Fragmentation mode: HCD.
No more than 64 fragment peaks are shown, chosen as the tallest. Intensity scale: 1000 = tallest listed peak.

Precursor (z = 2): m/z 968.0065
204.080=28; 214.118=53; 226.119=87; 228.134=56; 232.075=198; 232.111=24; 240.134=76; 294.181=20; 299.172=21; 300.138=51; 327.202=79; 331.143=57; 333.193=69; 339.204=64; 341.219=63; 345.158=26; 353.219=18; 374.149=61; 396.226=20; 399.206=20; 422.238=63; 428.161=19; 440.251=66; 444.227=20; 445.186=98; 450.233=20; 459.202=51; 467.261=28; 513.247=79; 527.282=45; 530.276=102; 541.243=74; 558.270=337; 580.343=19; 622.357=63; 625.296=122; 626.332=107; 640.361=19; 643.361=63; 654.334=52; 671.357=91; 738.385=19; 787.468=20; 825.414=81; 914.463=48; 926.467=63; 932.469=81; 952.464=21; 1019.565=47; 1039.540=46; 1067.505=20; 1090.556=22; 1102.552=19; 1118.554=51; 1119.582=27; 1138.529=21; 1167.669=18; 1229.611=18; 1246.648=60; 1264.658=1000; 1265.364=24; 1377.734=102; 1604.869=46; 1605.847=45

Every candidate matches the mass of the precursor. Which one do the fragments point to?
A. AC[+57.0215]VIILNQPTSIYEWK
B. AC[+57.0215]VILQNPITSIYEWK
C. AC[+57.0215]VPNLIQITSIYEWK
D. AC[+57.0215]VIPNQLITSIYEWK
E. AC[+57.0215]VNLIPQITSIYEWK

E - AC[+57.0215]VNLIPQITSIYEWK.

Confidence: confident, 99%
Labelled peaks:
204.080,a2
214.118,internal-VN
226.119,internal-PQ
228.134,internal-NL
232.075,b2
327.202,internal-VNL
331.143,b3
333.193,y2
339.204,internal-IPQ
341.219,internal-NLI
374.149,internal-C[+57.0215]VN
428.161,b4-NH3
440.251,internal-PQIT
444.227,y3-H2O
445.186,b4
527.282,internal-PQITS
530.276,a5
541.243,b5-NH3
558.270,b5
625.296,y4
643.361,a6
654.334,b6-NH3
671.357,b6
738.385,y5
825.414,y6
926.467,y7
1039.540,y8
1246.648,y10-H2O
1264.658,y10
1377.734,y11
1604.869,y13